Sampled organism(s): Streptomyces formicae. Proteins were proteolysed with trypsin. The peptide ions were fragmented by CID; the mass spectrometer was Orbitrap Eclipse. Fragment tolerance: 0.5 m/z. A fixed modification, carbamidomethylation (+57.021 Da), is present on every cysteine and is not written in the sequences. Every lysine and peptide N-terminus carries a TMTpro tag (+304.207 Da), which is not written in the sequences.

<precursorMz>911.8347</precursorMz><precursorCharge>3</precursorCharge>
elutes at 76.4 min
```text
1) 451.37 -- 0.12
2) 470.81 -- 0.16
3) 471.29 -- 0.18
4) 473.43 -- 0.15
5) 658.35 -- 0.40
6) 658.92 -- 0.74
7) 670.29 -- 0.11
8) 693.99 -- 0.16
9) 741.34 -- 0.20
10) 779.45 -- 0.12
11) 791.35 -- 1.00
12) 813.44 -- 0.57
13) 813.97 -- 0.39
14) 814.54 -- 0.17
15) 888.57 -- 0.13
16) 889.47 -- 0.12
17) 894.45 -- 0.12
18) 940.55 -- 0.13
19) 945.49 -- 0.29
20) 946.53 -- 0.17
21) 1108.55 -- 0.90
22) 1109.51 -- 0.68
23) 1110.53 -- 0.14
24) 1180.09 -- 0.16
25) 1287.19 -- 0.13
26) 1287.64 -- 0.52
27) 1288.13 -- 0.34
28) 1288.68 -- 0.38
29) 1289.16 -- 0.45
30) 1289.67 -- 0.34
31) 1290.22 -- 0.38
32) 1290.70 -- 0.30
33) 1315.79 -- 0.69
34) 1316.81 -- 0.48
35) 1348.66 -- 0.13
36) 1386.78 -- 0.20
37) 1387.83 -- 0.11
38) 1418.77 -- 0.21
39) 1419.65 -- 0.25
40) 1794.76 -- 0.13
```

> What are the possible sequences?
AMYAFGYPAAAPYDGKK
Conf.: high

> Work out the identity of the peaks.
b7 (1108.55); y6 (1315.79); b7 isotope (1109.51); y10++ (813.44); y6 isotope (1316.81); y6++ (658.35); b6 (945.49); b11 (1418.77); y7 (1386.78); b4 (741.34); y3++ (471.29); b6 isotope (946.53); y7++ (693.99); y16++ (1180.09); b6++ (473.43); b14-H2O++ or b5 (888.57); y3 (940.55); y1 (451.37); b3 (670.29); y7 isotope (1387.83)